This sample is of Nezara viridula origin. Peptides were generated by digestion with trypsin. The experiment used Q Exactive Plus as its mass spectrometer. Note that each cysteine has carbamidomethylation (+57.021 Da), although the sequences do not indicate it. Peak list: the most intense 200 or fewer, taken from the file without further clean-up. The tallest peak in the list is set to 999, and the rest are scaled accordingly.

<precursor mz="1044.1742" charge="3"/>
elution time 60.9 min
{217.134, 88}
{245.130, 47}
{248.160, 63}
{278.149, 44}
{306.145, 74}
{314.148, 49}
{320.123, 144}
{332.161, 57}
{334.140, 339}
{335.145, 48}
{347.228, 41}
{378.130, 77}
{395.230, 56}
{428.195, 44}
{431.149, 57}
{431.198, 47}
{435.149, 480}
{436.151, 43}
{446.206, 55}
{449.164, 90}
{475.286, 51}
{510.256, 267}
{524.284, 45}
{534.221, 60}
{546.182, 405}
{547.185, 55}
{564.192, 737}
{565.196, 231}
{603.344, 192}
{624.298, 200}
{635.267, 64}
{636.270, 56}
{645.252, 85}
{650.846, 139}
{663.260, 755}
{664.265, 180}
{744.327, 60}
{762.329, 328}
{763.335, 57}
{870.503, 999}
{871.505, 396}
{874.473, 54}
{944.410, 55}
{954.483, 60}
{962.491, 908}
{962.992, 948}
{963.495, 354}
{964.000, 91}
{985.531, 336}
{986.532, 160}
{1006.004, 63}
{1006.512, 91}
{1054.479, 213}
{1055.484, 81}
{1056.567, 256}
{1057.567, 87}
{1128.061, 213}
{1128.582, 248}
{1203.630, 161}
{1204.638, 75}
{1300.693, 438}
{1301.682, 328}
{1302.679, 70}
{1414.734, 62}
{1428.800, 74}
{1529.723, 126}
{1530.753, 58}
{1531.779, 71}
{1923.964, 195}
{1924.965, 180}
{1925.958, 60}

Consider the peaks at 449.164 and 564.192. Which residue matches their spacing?
They sit 115.028 apart, and that matches aspartate (D) (residue mass 115.027).

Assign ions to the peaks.
m/z 217.13: int. PF-CO
m/z 245.13: int. PF
m/z 248.16: y2
m/z 306.15: a3
m/z 314.15: int. PFS-H2O
m/z 320.12: int. GFD
m/z 332.16: int. PFS
m/z 334.14: b3
m/z 335.15: b3+i
m/z 347.23: y3
m/z 378.13: int. FDD
m/z 395.23: int. PPTV
m/z 435.15: int. GFDD
m/z 436.15: int. GFDD+i
m/z 449.16: b4
m/z 475.29: y4
m/z 510.26: int. PPTVD
m/z 524.28: int. PAVQQ
m/z 546.18: b5-H2O
m/z 547.19: b5-H2O+i
m/z 564.19: b5
m/z 565.20: b5+i
m/z 603.34: y5
m/z 624.30: int. PPTVDN
m/z 635.27: a6
m/z 645.25: b6-H2O
m/z 650.85: y12²⁺
m/z 663.26: b6
m/z 664.27: b6+i
m/z 762.33: b7
m/z 763.34: b7+i
m/z 870.50: y8
m/z 871.51: y8+i
m/z 962.49: y18²⁺
m/z 962.99: y18²⁺+i
m/z 963.50: y18²⁺+2i
m/z 964.00: y18²⁺+3i
m/z 985.53: y9
m/z 986.53: y9+i
m/z 1006.00: y19²⁺
m/z 1006.51: y19²⁺+i
m/z 1056.57: y10
m/z 1057.57: y10+i
m/z 1128.06: y21²⁺
m/z 1203.63: y11
m/z 1204.64: y11+i
m/z 1300.69: y12
m/z 1414.73: y13
m/z 1923.96: y18
m/z 1924.97: y18+i
m/z 1925.96: y18+2i

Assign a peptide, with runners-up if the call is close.
[Acetyl]-SGFDDVVNPFSPPTVDNPFADPAVQQVTK (confidence 99%)

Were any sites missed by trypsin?
Zero missed sites.

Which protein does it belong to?
Secretory carrier-associated membrane protein (NEZAVI_LOCUS7151, A0A9P0MK65), residues 2 to 30.

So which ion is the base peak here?
The peak at m/z 870.503 comes from y8, that is, the last 8 residues (PAVQQVTK), charge 1+.